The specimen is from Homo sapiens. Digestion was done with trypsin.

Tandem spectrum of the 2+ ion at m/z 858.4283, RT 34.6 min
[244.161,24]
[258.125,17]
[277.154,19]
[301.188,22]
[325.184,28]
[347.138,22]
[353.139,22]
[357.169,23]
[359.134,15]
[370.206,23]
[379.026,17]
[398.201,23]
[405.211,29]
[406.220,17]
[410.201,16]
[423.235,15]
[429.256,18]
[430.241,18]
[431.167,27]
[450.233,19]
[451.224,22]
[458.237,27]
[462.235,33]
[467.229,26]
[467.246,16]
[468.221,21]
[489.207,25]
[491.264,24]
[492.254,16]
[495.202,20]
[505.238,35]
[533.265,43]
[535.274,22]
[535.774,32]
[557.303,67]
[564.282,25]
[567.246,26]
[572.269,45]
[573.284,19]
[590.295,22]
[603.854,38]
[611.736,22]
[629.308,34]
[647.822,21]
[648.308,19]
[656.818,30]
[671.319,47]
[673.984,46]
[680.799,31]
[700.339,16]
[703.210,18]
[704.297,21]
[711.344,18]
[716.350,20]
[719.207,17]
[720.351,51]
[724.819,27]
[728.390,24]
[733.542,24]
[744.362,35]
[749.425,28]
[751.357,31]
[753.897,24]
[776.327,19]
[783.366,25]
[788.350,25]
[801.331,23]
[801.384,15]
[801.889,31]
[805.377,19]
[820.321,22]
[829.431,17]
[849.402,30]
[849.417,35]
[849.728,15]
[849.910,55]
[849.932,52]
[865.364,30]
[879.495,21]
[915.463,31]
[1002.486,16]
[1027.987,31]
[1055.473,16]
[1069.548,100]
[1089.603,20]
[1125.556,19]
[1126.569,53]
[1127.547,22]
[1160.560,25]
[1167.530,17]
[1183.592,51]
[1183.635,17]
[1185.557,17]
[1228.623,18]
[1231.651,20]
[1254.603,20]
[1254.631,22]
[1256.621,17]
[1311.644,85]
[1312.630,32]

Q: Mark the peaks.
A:
ion	m/z
y2+	244.16
y3+	301.19
y6+	557.30
y10+	915.46
y10++	458.24
y12+	1069.55
y12++	535.27
y13+	1126.57
y14+	1183.59
y15+	1254.63
y16+	1311.64
y17++	720.35
y18++	801.89
b2+	277.15
b3+	405.21
b4+	462.24
b5+	533.27
b6+	590.30
b8+	744.36
b9+	801.38
y16-NH3++	647.82
b7-H2O+	629.31
b9-H2O+	783.37
p-H2O++	849.42
p-NH3++	849.91

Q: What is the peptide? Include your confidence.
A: LYQGAGGPGPGGFGAQGPK
Assignment confidence: almost certain, 99%
Not ruled out: none in contention

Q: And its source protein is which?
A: Heat shock 70 kDa protein 1A (HSPA1A, P0DMV8), residues 610 to 628.

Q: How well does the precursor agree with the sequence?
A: The error is -0.4 ppm relative to the theoretical m/z of 858.4286.

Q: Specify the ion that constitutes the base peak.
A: The peak at m/z 1069.548 is assigned to y12+, which represents the last 12 residues (PGPGGFGAQGPK), charge 1+.

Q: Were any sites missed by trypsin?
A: No missed sites.